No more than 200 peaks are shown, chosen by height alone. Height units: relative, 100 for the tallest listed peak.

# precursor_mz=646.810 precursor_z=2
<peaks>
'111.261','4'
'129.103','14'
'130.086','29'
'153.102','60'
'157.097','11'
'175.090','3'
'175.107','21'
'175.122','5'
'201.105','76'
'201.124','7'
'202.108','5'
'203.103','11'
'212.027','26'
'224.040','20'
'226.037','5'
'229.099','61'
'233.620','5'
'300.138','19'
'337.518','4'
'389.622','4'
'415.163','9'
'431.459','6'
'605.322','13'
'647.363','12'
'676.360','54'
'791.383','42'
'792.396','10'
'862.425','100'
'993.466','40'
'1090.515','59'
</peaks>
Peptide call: TTPMAN(deam)ASTIER
How sure: firm, 99%
Elemental formula: C52H89N15O21S
Theoretical neutral mass: 1291.6078 Da
Share of listed intensity explained: 70%
Cleavages seen: 7 of 11
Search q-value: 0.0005
Measured neutral mass: 1291.605 Da
Residues the ladder does not order: S8-E11
Peak assignments: 862.43 is y8; 201.11 is int(PM-CO); 229.10 is int(PM); 1090.52 is y10; 676.36 is y6; 791.38 is y7; 993.47 is y9; 175.11 is a2; 300.14 is int(PMA); 605.32 is y5; 203.10 is b2; 415.16 is int(PMAN(deam)); 202.11 is int(PM-CO) isotope; 175.12 is y1

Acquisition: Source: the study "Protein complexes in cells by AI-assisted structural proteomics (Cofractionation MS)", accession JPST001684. Taxonomy: Bacillus subtilis subsp. subtilis str. 168. The sample: strain: 168. Proteolysis: trypsin. The instrument was Q Exactive.